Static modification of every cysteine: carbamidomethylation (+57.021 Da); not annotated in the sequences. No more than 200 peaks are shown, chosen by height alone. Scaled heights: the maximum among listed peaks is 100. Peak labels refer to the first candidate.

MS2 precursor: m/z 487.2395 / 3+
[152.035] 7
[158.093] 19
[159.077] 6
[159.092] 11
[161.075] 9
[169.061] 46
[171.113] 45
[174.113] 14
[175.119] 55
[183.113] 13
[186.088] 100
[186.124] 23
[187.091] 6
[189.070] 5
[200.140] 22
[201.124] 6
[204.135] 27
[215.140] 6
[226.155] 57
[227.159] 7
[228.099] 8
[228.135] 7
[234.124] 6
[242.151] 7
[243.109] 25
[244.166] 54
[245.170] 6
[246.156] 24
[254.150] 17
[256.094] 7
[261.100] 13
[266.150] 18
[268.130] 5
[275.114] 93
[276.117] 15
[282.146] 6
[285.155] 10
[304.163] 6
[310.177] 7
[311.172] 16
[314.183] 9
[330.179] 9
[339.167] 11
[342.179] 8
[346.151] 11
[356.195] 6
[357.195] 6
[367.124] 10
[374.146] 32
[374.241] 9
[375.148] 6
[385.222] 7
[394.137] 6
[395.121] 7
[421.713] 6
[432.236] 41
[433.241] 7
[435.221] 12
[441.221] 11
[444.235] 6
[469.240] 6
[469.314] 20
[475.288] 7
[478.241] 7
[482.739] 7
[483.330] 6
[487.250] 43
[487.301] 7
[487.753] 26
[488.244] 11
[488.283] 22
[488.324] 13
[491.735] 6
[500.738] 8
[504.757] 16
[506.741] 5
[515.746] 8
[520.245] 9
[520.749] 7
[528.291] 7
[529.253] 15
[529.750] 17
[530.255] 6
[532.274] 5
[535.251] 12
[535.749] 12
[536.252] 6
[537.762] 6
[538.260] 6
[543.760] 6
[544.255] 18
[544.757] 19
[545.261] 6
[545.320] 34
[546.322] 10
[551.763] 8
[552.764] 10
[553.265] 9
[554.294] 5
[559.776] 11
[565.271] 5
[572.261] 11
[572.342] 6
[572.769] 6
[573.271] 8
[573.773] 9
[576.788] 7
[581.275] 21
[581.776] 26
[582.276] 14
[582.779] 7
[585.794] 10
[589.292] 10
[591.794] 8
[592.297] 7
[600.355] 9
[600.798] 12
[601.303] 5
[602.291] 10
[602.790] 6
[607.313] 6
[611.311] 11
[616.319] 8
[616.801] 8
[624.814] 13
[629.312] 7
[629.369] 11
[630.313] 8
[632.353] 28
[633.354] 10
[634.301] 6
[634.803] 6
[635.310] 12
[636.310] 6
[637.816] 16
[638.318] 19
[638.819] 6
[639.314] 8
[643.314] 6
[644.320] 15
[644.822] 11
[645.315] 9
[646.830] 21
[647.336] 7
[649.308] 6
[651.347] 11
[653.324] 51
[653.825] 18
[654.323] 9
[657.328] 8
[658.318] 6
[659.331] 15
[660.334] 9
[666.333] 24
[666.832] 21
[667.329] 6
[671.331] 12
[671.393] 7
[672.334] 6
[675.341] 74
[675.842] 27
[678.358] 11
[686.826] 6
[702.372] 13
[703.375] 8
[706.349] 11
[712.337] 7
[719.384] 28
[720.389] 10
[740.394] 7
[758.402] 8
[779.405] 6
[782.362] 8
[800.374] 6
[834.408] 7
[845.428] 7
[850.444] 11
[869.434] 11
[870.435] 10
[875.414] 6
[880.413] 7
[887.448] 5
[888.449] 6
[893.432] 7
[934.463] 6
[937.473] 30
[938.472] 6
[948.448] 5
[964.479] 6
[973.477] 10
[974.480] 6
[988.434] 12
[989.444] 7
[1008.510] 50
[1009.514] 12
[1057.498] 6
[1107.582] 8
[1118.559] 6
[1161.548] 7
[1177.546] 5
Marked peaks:
- 175.119: y1
- 589.292: y5
- 1161.548: y11
- 581.275: y11^2
- 637.816: y12^2
- 186.088: b2
- 529.253: b5
- 671.331: b7
- 800.374: b8
- 1057.498: b11
- 385.222: y3-H2O
- 572.261: y5-NH3
- 643.314: y6-NH3
- 421.713: y8-H2O^2
- 629.312: y12-NH3^2
- 169.061: b2-NH3
- 282.146: b3-NH3
- 653.324: b7-H2O
- 782.362: b8-H2O
- 158.093: a2
- 187.091: b2 13C
- 530.255: b5 13C
- 581.776: y11^2 13C
- 582.276: y11^2 13C2
- 582.779: y11^2 13C3
- 638.318: y12^2 13C
- 638.819: y12^2 13C2
- 654.323: b7-H2O 13C
- 672.334: b7 13C
Putative peptide: NALTEAAEADALDR
Certainty: very weak

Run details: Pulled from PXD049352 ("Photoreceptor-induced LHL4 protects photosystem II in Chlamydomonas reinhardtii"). Sample species: Chlamydomonas reinhardtii. Digest: trypsin. Mass spectrometer used: Orbitrap Exploris 480.